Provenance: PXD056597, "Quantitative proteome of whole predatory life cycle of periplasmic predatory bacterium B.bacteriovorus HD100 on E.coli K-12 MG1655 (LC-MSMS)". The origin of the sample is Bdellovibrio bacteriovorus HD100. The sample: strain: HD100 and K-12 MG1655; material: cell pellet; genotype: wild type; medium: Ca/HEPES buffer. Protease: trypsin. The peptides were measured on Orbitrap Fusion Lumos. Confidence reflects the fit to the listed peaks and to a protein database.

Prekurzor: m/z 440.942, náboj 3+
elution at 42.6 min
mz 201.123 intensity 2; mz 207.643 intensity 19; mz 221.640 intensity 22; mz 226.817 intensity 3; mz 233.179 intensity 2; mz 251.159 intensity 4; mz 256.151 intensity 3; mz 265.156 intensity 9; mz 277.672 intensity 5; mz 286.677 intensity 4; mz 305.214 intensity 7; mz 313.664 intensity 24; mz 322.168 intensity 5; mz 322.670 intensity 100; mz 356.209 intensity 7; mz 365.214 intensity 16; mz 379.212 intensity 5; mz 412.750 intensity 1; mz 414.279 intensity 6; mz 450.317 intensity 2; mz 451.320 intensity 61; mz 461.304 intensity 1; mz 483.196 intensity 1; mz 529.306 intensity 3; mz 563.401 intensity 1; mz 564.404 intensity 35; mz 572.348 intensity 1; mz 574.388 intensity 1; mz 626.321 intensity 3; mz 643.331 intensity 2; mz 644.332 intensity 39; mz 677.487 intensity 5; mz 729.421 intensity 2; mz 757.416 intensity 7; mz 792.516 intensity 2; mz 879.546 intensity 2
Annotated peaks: y1 at 451.32, y2 at 564.40, y3 at 677.49, y7^2+ at 574.39, b5 at 644.33, b5^2+ at 322.67, b6 at 757.42, b6^2+ at 379.21, b5-H2O at 626.32, b5-H2O^2+ at 313.66, a6 at 729.42, tag ion at 305.21
Proposed sequence: (+42.01)-MRRSALLK(+304.21) (prob. 95%)
PTMs: acetylation on the N-terminus and a TMTpro tag on K8 | Theoretical neutral mass: 1319.8032 Da | Explained intensity: 70% | Cleavages seen: 4 of 7 | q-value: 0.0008 | Protein match: Phosphonates-binding protein (B9G79_16810, A0A1Z3NCB8) | Neutral mass: 1319.804 Da | Residues whose order the peaks leave open: R2-A5